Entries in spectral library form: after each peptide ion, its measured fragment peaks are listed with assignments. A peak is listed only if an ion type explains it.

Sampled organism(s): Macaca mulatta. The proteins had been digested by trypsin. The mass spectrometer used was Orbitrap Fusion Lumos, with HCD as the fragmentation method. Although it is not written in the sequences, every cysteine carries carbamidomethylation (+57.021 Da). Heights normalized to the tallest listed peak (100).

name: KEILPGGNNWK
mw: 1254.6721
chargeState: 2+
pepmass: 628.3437
ms2:
  129.102: 25  # y1-18
  130.086: 2  # y1-17
  147.112: 5  # y1
  159.091: 10  # imm(W)
  172.071: 2  # int(GN)
  199.181: 2  # int(IL-28)
  227.175: 2  # int(IL)
  240.134: 13  # b2-18
  241.118: 3  # b2-17
  243.134: 4  # int(EI)
  258.145: 10  # b2
  333.194: 3  # y2
  343.234: 4  # a3
  353.220: 6  # b3-18
  371.230: 15  # b3
  386.693: 2  # y7(2+)
  447.239: 2  # y3
  456.319: 9  # a4
  466.304: 4  # b4-18
  484.314: 21  # b4
  619.827: 3  # p-17(2+)
  626.270: 3  # int(PGGNNW)
  675.326: 5  # y6
  755.354: 10  # y7-17
  772.375: 100  # y7
  868.439: 2  # y8-17
  885.458: 19  # y8
  923.493: 5  # b9
  998.547: 14  # y9
  1110.565: 3  # y10-17
  1127.583: 10  # y10
Estimated confidence: high

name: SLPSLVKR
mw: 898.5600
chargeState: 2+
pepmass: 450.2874
ms2:
  112.087: 4  # imm(R-17)
  173.128: 76  # a2
  175.118: 9  # y1
  185.092: 7  # int(PS)
  201.123: 12  # b2
  301.705: 6  # y5(2+)
  350.230: 100  # y6(2+)
  402.286: 6  # y3
  602.399: 42  # y5
  699.453: 89  # y6
Estimated confidence: fairly high

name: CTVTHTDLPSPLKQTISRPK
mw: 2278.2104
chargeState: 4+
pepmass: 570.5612
ms2:
  157.097: 9  # int(PS-28)
  185.093: 12  # int(PS)
  234.091: 19  # a2
  257.162: 16  # int(KQ)
  262.086: 16  # b2
  339.239: 9  # int(PLK)
  399.167: 14  # b7-18(2+)
  406.243: 9  # y7-18(2+)
  406.739: 10  # y7-17(2+)
  408.172: 32  # b7(2+)
  415.250: 9  # y7(2+)
  451.275: 22  # y12(3+)
  479.298: 11  # y8(2+)
  487.300: 26  # y4
  566.058: 20  # p-18(4+)
  566.308: 22  # p-17(4+)
  566.559: 24  # p-17(4+) iso1
  575.359: 7  # y10-18(2+)
  584.365: 57  # y10(2+)
  599.261: 7  # b5
  600.383: 19  # y5
  606.682: 7  # y16(3+)
  607.017: 10  # y16(3+) iso1
  627.881: 33  # y11(2+)
  640.361: 9  # y17(3+)
  667.396: 18  # y12-18(2+)
  673.385: 18  # y18(3+)
  673.719: 25  # y18(3+) iso1
  676.407: 100  # y12(2+)
  701.427: 57  # y6
  707.066: 12  # y19(3+)
  732.951: 17  # y13(2+)
  790.461: 15  # y14(2+)
  790.964: 17  # y14(2+) iso1
  812.468: 10  # y7-17
  815.336: 38  # b7
  829.489: 56  # y7
  840.985: 23  # y15(2+)
  910.402: 9  # b8-18
  928.421: 43  # b8
  957.585: 14  # y8
  1094.496: 8  # b10-18
  1112.499: 12  # b10
Estimated confidence: high

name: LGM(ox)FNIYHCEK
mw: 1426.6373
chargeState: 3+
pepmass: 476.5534
ms2:
  129.102: 79  # y1-18
  130.086: 14  # y1-17
  136.076: 62  # imm(Y)
  143.118: 23  # a2
  147.113: 33  # y1
  171.113: 31  # b2
  205.065: 35  # int(GM(ox))
  262.120: 29  # int(FN)
  436.189: 59  # y3
  547.252: 18  # y8-17(2+)
  555.757: 27  # y8(2+)
  556.256: 30  # y8(2+) iso1
  573.246: 92  # y4
  625.788: 61  # y10-64(2+)
  649.261: 18  # y10-17(2+)
  657.785: 55  # y10(2+)
  736.313: 100  # y5
  849.388: 49  # y6
  963.440: 76  # y7
  1110.503: 57  # y8
Estimated confidence: high

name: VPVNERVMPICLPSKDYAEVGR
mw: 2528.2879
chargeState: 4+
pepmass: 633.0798
ms2:
  169.133: 28  # a2
  175.119: 5  # y1
  197.129: 17  # b2
  313.187: 6  # int(PSK)
  331.209: 9  # y3
  348.196: 6  # b6(2+)
  371.175: 7  # int(PIC)
  460.253: 10  # y4
  463.253: 5  # b8(2+)
  531.289: 11  # y5
  535.612: 6  # y14(3+)
  561.284: 39  # y10(2+)
  608.314: 60  # y21(4+)
  608.565: 86  # y21(4+) iso1
  608.815: 65  # y11-18(2+)
  617.829: 10  # y11(2+)
  694.357: 15  # y6
  697.844: 15  # y12(2+)
  745.375: 39  # y19(3+)
  778.397: 37  # y20(3+)
  802.909: 24  # y14(2+)
  809.384: 30  # y7
  810.749: 59  # y21(3+)
  811.083: 100  # y21(3+) iso1
  925.488: 7  # b8
  937.475: 7  # y8
  1024.506: 9  # y9
  1121.562: 50  # y10
  1234.647: 5  # y11
Estimated confidence: fairly high